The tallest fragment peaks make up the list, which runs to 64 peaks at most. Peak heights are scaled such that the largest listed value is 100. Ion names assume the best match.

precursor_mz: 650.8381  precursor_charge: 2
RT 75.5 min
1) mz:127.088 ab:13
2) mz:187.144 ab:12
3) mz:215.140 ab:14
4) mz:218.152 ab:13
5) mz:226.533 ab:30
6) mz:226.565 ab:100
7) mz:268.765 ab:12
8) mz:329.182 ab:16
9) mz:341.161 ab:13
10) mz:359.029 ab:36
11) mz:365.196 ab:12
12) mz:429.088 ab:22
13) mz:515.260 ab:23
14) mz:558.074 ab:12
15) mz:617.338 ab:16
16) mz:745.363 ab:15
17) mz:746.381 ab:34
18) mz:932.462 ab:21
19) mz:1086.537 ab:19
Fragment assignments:
y(2) +AK: 218.152
y(5) +VNW: 617.338
y(6) +E: 746.381
y(7) +W: 932.462
y(8) 2+ +P: 515.260
y(9) +G: 1086.537
b(2) +IT: 215.140
a(2): 187.144
internal-GPW: 341.161
Matches:
- ITGPWEVNWAK [99%]
Formula: C62H89N15O16 | Calculated monoisotopic mass: 1299.6612 Da | Precursor mass error: +0.4 ppm | Share of listed intensity explained: 38% | Backbone bonds with an ion: 6 of 10 | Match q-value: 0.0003 | Neutral mass: 1299.662 Da

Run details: Derived from Fervidobacterium pennivorans DSM 9078. Experimental condition: strain: DSM 9078; genome: CP003260. Digest: trypsin. Instrument of acquisition: Orbitrap Exploris 480.